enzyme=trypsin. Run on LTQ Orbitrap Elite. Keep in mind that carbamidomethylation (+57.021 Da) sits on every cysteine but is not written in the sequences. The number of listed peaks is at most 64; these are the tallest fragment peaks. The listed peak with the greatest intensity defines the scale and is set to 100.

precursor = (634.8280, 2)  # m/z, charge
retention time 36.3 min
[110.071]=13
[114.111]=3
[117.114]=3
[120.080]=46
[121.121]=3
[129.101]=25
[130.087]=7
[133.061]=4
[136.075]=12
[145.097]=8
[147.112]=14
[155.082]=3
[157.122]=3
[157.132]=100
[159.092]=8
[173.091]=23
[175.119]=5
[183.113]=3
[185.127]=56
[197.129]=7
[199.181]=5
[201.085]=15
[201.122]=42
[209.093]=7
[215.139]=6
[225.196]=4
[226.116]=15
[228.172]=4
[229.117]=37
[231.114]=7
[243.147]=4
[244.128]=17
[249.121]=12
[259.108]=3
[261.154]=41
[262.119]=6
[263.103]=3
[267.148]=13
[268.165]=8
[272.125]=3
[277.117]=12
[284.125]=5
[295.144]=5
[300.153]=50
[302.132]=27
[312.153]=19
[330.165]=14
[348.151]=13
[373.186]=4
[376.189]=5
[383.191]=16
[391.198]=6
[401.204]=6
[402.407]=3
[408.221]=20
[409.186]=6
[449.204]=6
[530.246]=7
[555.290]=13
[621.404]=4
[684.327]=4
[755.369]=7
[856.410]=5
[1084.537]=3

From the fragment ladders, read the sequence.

Taking the precursor at m/z 634.8280 with its charge of 2+, we get a neutral mass of 1267.641 Da.

y series | from C-terminus | start H2O + H+ (19.018):
y1 147.112: +128.094 = K
y2 261.154: +114.042 = N
y3 408.221: +147.067 = F
y4 555.290: +147.069 = F
y5 684.327: +129.037 = E
y6 755.369: +71.042 = A
y7 856.410: +101.041 = T
y9 1084.537: +228.127 = a mass that would fit D + L/I, or E + V
Step from the final y ion to the whole peptide (MH+): 184.11 = a mass that would fit A + L/I

b ladder (N-terminus first), start = proton (1.007):
b2 185.127: +184.120 = a mass that would fit A + L/I
b3 300.153: +115.026 = D

The complement of y 856.410 lies 113.09 from b 300.153: L/I

Partial sequence: [184.120 Da]DLTAEFFNK. Mass does not tell L from I, so L stands for either.

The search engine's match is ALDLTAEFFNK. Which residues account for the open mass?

- AL: calculated 184.121, observed 184.120
The whole peptide comes to 1267.645 Da, against 1267.641 measured.

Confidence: almost certain
Fragment annotation: 120.080 -> imm(F); 129.101 -> y1-H2O; 130.087 -> y1-NH3; 145.097 -> int. TA-CO; 147.112 -> y1; 155.082 -> int. TA-H2O; 157.132 -> a2; 173.091 -> int. TA; 185.127 -> b2; 197.129 -> int. LT-H2O; 201.085 -> int. AE; 201.122 -> int. LD-CO; 215.139 -> int. LT; 229.117 -> int. LD; 244.128 -> y2-NH3; 249.121 -> int. EF-CO; 259.108 -> int. EF-H2O; 261.154 -> y2; 262.119 -> int. FN; 267.148 -> int. FF-CO; 277.117 -> int. EF; 295.144 -> int. FF; 300.153 -> b3; 302.132 -> int. TAE; 312.153 -> int. DLT-H2O; 330.165 -> int. DLT; 348.151 -> int. AEF; 391.198 -> y3-NH3; 408.221 -> y3; 409.186 -> int. FFN; 555.290 -> y4; 684.327 -> y5; 755.369 -> y6; 856.410 -> y7; 1084.537 -> y9